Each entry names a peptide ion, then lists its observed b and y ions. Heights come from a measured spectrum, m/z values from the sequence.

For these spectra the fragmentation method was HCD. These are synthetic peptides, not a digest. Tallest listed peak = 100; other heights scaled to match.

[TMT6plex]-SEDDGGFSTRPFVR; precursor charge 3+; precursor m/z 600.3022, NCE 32
175.119, 100 <y1> / 562.304, 94 <y10²⁺> / 518.309, 70 <y4> /
561.272, 39 <b3> / 446.245, 15 <b2> / 317.202, 12 <b1> /
274.187, 7 <y2> / 259.658, 5 <y4²⁺> / 388.232, 5 <y6²⁺> /
421.256, 5 <y3> / 431.748, 4 <y7²⁺> / 337.708, 3 <y5²⁺> /
505.283, 3 <y8²⁺> / 533.793, 3 <y9²⁺>

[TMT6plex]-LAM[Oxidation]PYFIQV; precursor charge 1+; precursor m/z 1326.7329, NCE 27
561.327, 100 <b3> / 1081.595, 88 <b7> / 968.511, 75 <b6> /
1209.654, 43 <b8> / 766.413, 40 <y6> / 821.443, 39 <b5> /
414.291, 33 <b2> / 343.254, 21 <b1> / 913.449, 7 <y7> /
984.486, 4 <y8> / 246.145, 3 <y2>

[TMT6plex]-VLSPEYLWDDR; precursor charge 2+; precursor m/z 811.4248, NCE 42
290.146, 100 <y2> / 175.119, 84 <y1> / 329.239, 71 <b1> /
442.323, 32 <b2> / 529.355, 28 <b3> / 755.450, 19 <b5> /
405.173, 7 <y3> / 918.513, 7 <b6> / 867.400, 6 <y6> /
591.252, 5 <y4> / 1093.495, 4 <y8> / 704.336, 3 <y5> /
1180.527, 3 <y9> / 1293.611, 3 <y10> / 1031.597, 2 <b7>

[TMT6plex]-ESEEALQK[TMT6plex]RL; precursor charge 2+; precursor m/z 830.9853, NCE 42
359.213, 100 <b1> / 704.330, 77 <b4> / 575.287, 51 <b3> /
775.367, 43 <b5> / 446.245, 41 <b2> / 888.451, 36 <b6> /
957.641, 32 <y6> / 1016.510, 26 <b7> / 1302.758, 26 <y9> /
1086.683, 18 <y7> / 288.203, 17 <y2> / 687.387, 17 <b8²⁺> /
765.438, 16 <b9²⁺> / 651.883, 15 <y9²⁺> / 645.461, 14 <y3> /
773.519, 14 <y4> / 479.324, 13 <y6²⁺> / 543.845, 11 <y7²⁺> /
886.604, 8 <y5>

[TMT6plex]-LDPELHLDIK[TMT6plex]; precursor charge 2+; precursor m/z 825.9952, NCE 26
458.281, 100 <b2> / 1193.709, 83 <y8> / 489.360, 50 <y2> /
1162.631, 50 <b8> / 376.276, 17 <y1>

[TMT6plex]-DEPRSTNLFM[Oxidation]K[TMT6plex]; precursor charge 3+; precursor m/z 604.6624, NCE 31
474.240, 100 <b2> / 670.380, 80 <y3> / 669.874, 70 <y9²⁺> /
345.197, 30 <b1> / 376.276, 20 <y1> / 523.311, 10 <y2> /
645.338, 10 <b9²⁺> / 734.395, 10 <y10²⁺>

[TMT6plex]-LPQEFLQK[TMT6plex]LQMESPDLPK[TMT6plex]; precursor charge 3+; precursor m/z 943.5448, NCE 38
343.254, 100 <b1> / 473.328, 95 <y2> / 586.413, 58 <y3> /
376.276, 29 <y1> / 798.492, 26 <y5> / 1243.690, 20 <y17²⁺> /
842.514, 18 <b10²⁺> / 721.942, 17 <b8²⁺> / 1122.111, 15 <b15²⁺> /
778.484, 14 <b9²⁺> / 885.524, 14 <y6> / 972.555, 12 <b12²⁺> /
697.408, 10 <b4> / 1016.071, 10 <b13²⁺> / 908.034, 8 <b11²⁺> /
1145.607, 8 <y8> / 844.477, 7 <b5> / 1014.567, 7 <y7> /
872.508, 5 <y11²⁺> / 957.561, 5 <b6> / 701.440, 4 <y4> /
936.537, 4 <y12²⁺> / 1066.613, 4 <y14²⁺> / 1085.619, 4 <b7> /
1273.666, 4 <y9> / 993.079, 3 <y13²⁺> / 1131.134, 3 <y15²⁺> /
1178.653, 3 <b16²⁺> / 440.307, 2 <b2> / 1386.750, 2 <y10> /
399.750, 1 <y5²⁺>

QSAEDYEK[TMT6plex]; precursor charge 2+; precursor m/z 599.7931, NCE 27
376.276, 100 <y1> / 505.318, 93 <y2> / 783.409, 69 <y4> /
668.382, 63 <y3> / 983.488, 34 <y6> / 912.451, 32 <y5> /
287.135, 20 <b3> / 216.098, 17 <b2> / 416.178, 12 <b4>

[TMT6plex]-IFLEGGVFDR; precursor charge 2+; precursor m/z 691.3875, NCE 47
175.119, 100 <y1> / 343.254, 51 <b1> / 490.323, 38 <b2> /
650.326, 24 <y6> / 603.407, 20 <b3> / 846.492, 18 <b6> /
789.471, 12 <b5> / 297.156, 11 <y5²⁺> / 732.449, 10 <b4> /
290.146, 7 <y2> / 1039.521, 6 <y9> / 437.214, 5 <y3> /
779.368, 5 <y7> / 593.304, 4 <y5> / 892.452, 3 <y8>

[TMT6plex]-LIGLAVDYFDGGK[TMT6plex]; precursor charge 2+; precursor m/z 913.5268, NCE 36
490.319, 100 <y3> / 343.254, 80 <b1> / 513.360, 46 <b3> /
915.477, 46 <y6> / 697.481, 44 <b5> / 456.338, 43 <b2> /
626.444, 41 <b4> / 911.576, 41 <b7> / 1030.504, 28 <y7> /
1370.715, 24 <y11> / 1200.610, 21 <y9> / 605.346, 19 <y4> /
752.414, 19 <y5> / 796.549, 18 <b6> / 1129.573, 18 <y8> /
1336.735, 17 <b10> / 376.276, 16 <y1> / 1483.799, 15 <y12> /
433.297, 10 <y2> / 1074.640, 9 <b8> / 1313.694, 6 <y10> /
1221.708, 4 <b9> / 1393.756, 2 <b11> / 1450.778, 2 <b12>